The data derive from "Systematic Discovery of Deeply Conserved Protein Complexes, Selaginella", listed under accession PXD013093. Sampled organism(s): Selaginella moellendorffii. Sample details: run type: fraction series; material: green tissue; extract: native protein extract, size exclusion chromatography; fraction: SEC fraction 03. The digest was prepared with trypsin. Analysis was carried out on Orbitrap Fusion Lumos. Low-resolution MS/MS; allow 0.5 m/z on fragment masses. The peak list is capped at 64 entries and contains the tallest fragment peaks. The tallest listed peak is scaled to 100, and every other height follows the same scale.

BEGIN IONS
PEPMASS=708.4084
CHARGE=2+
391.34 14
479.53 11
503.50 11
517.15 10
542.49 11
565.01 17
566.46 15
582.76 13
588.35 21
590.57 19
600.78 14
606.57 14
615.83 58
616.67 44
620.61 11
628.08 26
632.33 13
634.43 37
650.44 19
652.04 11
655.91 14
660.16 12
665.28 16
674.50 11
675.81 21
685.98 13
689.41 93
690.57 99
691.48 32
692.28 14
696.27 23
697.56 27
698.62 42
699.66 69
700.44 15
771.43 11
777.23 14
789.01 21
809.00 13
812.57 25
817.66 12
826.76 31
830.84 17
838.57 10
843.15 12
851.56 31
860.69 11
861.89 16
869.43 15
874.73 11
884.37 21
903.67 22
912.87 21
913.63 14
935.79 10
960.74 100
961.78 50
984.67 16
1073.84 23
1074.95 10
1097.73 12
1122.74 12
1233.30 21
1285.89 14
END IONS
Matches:
1. ALSALGDVVSALTAK (99%)
Elemental formula: C62H110N16O21; Precursor mass error: -0.6 ppm; Explained intensity: 31%; Bonds covered: 8 of 14; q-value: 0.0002; Observed mass: 1414.802 Da; Order taken from the database: A1-A4, D7-V8, T13-K15
What each peak is: 960.74 y10, 689.41 y7, 699.66 prec-H2O++, 961.78 y10 iso1, 826.76 b9, 1073.84 y11, 903.67 y9, 590.57 y6, 984.67 b11, 1097.73 b12, 503.50 y5, 1074.95 y11 iso1